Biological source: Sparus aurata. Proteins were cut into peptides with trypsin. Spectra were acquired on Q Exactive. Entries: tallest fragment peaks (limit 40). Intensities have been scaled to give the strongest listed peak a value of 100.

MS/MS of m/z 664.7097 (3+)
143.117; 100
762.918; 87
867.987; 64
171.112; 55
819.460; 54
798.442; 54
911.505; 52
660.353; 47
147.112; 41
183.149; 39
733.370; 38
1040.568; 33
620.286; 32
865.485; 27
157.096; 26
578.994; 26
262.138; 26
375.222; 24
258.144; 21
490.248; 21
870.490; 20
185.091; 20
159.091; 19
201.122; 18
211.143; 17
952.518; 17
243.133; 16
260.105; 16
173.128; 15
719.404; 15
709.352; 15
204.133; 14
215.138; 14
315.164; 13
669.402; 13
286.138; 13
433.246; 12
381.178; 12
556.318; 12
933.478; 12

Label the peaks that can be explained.
147.11 [y1 +K]; 262.14 [y2 +D]; 375.22 [y3 +L]; 490.25 [y4 +D]; 660.35 [y6 +GI]; 870.49 [y8 +PL]; 719.40 [y13^2]; 762.92 [y14^2 +S]; 819.46 [y15^2 +L]; 867.99 [y16^2 +P]; 578.99 [y16^3]; 911.51 [y17^2 +S]; 171.11 [b2 +GI]; 258.14 [b3 +S]; 143.12 [a2]; 157.10 [int(SP-CO)]; 173.13 [int(IS-CO)]; 183.15 [int(PL-CO)]; 185.09 [int(SP)]; 201.12 [int(IS)]; 211.14 [int(PL)]; 286.14 [int(GID)]

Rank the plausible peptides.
{"GISPLSLRPSNPLGIDLDK": 0.99}